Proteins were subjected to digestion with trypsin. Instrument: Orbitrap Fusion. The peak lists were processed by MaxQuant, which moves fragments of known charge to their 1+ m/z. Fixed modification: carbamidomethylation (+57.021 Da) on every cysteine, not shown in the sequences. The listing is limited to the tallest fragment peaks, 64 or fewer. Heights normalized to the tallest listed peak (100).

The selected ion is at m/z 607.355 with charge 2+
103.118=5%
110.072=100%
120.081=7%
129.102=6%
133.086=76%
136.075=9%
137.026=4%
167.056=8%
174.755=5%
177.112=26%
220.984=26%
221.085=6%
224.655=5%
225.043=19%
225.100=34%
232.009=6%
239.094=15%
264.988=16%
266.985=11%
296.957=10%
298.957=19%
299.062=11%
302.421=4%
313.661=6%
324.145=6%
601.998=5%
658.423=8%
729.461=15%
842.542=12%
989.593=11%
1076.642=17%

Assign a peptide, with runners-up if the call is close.
HSFIASLLGIR
Reliability: 99%

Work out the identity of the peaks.
110.072	imm H
120.081	imm F
225.100	b2
658.423	y6
729.461	y7
842.542	y8
1076.642	y10